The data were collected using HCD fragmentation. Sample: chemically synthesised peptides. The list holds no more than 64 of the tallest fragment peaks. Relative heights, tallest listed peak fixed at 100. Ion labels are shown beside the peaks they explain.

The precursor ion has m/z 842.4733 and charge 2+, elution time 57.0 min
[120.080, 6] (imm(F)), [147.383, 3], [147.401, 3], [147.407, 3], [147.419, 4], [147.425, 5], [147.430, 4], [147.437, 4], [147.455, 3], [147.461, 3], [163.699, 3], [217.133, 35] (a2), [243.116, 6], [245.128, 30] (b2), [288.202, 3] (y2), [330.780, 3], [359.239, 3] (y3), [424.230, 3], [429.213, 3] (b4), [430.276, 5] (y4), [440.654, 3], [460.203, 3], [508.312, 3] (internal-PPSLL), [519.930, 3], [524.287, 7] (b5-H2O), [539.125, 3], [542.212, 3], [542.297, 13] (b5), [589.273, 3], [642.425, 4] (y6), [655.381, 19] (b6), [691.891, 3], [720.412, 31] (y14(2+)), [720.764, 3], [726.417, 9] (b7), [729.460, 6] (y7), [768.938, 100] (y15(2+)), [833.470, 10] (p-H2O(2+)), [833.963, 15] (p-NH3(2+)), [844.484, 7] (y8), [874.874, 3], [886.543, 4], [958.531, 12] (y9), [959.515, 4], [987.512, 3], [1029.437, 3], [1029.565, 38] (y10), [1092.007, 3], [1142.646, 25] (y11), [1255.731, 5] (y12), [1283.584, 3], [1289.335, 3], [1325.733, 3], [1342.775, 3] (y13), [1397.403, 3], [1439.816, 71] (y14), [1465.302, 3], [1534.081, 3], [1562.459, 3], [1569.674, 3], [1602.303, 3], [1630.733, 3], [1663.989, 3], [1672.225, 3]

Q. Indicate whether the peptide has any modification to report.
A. The answer is no.

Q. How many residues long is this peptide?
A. Peptide length = 16 residues.

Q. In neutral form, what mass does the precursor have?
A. It is 1682.932 Da, since (m/z − 1.00728) × 2 gives that value.

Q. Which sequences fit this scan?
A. FPPSLLANDSVLAAIR
How sure: very high
Could also be: n/a

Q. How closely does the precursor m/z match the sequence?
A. Calculated m/z: 842.4751; error: -2.1 ppm.

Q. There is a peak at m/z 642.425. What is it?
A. Ion: y6. m/z: 642.425. Corresponds to the last 6 residues (VLAAIR), charge 1+.

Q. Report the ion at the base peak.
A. m/z 768.938 is y15(2+): the last 15 residues (PPSLLANDSVLAAIR), charge 2+.